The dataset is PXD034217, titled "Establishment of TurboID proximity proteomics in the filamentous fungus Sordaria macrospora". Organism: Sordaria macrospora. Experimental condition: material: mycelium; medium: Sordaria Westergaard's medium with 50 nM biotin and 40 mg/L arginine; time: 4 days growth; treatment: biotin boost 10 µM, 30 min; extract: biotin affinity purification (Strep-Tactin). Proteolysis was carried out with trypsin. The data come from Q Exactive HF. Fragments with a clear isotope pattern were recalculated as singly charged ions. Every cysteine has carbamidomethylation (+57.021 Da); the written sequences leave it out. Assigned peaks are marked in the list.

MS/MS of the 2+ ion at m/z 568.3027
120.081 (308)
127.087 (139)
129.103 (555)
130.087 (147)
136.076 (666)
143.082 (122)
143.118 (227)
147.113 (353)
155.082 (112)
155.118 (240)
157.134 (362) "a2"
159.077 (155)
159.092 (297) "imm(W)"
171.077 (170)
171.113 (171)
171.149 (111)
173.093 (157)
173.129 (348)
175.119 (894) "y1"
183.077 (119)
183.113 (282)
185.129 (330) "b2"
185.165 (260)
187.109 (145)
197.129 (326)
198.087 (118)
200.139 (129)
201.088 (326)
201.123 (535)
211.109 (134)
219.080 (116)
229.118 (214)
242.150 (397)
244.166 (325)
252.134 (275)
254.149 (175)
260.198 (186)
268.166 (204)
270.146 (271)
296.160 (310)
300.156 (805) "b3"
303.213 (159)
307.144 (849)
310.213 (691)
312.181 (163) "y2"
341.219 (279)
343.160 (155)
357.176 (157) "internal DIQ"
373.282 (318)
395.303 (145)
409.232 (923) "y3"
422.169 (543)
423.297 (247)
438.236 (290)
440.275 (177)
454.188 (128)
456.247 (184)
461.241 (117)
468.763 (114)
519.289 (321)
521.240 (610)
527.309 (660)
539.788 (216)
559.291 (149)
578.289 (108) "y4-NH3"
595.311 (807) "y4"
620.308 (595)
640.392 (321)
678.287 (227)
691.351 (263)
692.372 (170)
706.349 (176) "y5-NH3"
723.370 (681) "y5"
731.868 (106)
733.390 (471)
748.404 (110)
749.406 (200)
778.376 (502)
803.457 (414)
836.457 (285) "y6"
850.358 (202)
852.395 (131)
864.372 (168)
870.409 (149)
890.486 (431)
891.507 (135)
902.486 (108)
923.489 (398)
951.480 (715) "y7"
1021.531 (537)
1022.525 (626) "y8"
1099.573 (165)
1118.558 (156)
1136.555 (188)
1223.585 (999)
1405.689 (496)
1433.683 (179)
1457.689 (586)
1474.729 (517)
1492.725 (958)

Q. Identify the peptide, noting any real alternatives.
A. LADIQWPHR (almost certain)

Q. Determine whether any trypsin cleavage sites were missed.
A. There are none.

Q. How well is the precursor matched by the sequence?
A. Using the theoretical m/z of 568.3040, one obtains an error of -2.3 ppm.

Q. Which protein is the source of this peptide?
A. Uncharacterized protein (SMACR_08935, A0A8S8ZPW9), residues 468 to 476.

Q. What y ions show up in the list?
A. y1, y2, y3, y4, y5, y6, y7 and y8.